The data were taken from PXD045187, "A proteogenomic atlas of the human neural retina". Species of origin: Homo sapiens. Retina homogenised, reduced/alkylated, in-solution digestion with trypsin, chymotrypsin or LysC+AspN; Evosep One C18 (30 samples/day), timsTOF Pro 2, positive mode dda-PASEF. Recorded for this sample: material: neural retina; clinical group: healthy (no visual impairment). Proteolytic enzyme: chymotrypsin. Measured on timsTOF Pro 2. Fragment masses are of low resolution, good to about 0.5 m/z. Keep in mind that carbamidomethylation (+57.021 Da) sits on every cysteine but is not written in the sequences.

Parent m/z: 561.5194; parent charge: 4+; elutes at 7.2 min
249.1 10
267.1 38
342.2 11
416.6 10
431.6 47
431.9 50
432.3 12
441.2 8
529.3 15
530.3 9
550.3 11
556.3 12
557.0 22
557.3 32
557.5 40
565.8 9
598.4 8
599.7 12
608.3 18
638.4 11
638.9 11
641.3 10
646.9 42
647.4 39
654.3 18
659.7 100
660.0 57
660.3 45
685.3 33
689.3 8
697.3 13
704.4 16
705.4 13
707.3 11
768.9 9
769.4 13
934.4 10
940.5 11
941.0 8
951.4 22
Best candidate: EHPDEVEDPKNKKDAKSNY - almost certain, 99%
Precursor error: -0.8 ppm | Share of listed intensity explained: 44% | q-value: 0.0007 | Organism: Homo sapiens | Peptide ends: one end was not made by the enzyme | Stretches of unproven order: E1-H2, D4-E5, K10-K13, D14-Y19
Labelled peaks:
659.7: y17(3+)
431.9: y11(3+)
646.9: y11(2+)
267.1: b2
557.3: p-18(4+)
951.4: b8
608.3: b5
704.4: y12(2+)
697.3: y6
940.5: y16(2+)
707.3: b6
249.1: b2-18
768.9: y13(2+)
689.3: b6-18
598.4: y10(2+)